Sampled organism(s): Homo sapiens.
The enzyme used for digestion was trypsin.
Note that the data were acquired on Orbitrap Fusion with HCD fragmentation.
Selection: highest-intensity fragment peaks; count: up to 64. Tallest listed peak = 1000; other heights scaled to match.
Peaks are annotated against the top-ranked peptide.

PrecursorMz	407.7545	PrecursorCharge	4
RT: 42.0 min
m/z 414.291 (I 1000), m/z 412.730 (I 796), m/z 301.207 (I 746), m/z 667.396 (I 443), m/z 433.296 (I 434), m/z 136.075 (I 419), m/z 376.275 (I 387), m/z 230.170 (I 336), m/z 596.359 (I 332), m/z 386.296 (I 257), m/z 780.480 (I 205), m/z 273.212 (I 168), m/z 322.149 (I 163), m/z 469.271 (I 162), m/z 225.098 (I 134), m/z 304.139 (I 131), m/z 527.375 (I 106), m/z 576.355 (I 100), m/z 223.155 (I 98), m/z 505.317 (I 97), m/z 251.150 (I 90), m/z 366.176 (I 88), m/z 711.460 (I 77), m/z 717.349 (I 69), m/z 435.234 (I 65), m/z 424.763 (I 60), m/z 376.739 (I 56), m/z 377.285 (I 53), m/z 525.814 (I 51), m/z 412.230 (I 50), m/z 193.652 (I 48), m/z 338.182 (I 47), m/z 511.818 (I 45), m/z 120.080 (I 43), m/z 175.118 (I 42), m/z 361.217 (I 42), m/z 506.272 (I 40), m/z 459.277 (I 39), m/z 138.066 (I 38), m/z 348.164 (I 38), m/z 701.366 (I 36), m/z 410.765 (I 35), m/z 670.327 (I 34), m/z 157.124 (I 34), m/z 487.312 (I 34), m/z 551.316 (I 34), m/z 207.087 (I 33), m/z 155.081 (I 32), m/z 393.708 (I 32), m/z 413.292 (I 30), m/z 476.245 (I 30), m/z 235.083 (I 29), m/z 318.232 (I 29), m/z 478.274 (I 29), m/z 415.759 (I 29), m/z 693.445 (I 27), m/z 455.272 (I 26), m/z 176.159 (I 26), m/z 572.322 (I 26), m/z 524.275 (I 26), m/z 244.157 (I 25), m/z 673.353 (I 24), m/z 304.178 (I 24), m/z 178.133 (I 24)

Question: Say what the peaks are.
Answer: 376.275 (y1) | 433.296 (y2) | 596.359 (y3) | 667.396 (y4) | 780.480 (y5) | 459.277 (y6++) | 551.316 (y8++) | 301.207 (b1) | 414.291 (b2) | 527.375 (b3) | 711.460 (b5) | 424.763 (b6++) | 693.445 (b5-H2O) | 415.759 (b6-H2O++) | 273.212 (a1) | 386.296 (a2) | 207.087 (int. SH-H2O) | 223.155 (int. HL-CO) | 225.098 (int. SH) | 251.150 (int. HL) | 304.139 (int. PSH-H2O) | 322.149 (int. PSH) | 338.182 (int. SHL) | 435.234 (int. IPSH) | 506.272 (int. PSHLA) | 136.075 (imm. Y) | 230.170 (intact tag)

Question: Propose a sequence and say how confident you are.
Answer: (+229.16)-AIIPSHLAYGK(+229.16)
Reliability: secure, 99%

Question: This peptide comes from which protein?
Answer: Peptidyl-prolyl cis-trans isomerase FKBP11 (FKBP11, Q9NYL4), residues 111 to 121.

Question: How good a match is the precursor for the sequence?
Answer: The theoretical m/z is 407.7539, which gives an error of +1.6 ppm.

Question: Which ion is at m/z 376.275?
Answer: m/z 376.275, ion y1, the last residue (K), charge 1+.